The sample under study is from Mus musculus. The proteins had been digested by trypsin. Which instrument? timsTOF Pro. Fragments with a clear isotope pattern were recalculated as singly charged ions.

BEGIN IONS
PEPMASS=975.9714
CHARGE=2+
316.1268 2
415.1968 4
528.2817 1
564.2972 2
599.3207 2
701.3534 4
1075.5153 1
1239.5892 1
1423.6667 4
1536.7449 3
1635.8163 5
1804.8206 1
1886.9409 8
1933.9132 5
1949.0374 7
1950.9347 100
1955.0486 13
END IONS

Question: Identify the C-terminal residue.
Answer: K, that is, lysine.

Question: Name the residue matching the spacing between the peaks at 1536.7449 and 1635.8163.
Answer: Gap of 99.0714 observed, consistent with residue mass 99.0684 for valine (V).

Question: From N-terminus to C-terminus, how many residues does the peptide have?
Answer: Residues: 17.

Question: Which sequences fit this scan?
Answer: {"WEVIANYM[Oxidation]NIHSSSGVK": 0.99}

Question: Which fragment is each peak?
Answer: {"y6": 564.2972, "y7": 701.3534, "y10": 1075.5153, "y13": 1423.6667, "y14": 1536.7449, "y15": 1635.8163, "b2": 316.1268, "b3": 415.1968, "b4": 528.2817, "b5": 599.3207, "b16": 1804.8206, "p": 1950.9347}

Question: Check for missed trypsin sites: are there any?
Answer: None present.

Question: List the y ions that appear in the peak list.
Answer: y6, y7, y10, y13, y14 and y15.